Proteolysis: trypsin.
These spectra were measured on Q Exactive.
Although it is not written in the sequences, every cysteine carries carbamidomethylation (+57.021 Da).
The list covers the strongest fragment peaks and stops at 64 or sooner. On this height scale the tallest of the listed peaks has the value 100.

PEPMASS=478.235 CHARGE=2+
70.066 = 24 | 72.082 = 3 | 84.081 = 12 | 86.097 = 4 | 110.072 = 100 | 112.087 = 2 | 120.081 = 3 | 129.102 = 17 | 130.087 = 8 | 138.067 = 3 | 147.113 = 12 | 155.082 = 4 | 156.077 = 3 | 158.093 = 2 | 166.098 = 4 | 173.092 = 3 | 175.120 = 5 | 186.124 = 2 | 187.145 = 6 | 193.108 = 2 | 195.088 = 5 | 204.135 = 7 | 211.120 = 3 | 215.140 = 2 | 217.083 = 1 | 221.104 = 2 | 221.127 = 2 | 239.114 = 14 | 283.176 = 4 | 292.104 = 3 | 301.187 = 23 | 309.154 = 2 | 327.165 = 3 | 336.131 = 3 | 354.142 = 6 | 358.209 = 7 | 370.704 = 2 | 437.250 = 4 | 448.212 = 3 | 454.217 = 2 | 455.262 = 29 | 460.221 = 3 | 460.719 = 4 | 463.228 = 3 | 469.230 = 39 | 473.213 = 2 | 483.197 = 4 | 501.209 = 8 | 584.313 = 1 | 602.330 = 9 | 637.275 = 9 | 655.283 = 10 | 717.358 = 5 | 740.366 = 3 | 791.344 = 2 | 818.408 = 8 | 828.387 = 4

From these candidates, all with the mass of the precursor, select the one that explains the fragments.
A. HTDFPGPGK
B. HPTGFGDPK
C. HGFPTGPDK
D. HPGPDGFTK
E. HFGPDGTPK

HTDFPGPGK, listed as A.

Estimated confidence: high, 99%
Fragment assignments:
* 147.113 = y1
* 204.135 = y2
* 301.187 = y3
* 358.209 = y4
* 455.262 = y5
* 602.330 = y6
* 717.358 = y7
* 818.408 = y8
* 239.114 = b2
* 354.142 = b3
* 501.209 = b4
* 655.283 = b6
* 129.102 = y1-H2O
* 130.087 = y1-NH3
* 186.124 = y2-H2O
* 283.176 = y3-H2O
* 221.104 = b2-H2O
* 336.131 = b3-H2O
* 483.197 = b4-H2O
* 637.275 = b6-H2O
* 791.344 = b8-H2O
* 211.120 = a2
* 473.213 = a4
* 469.230 = parent-H2O 2+
* 155.082 = int PG
* 217.083 = int TD
* 309.154 = int PGPG
* 70.066 = immonium P
* 84.081 = immonium K-NH3
* 110.072 = immonium H
* 120.081 = immonium F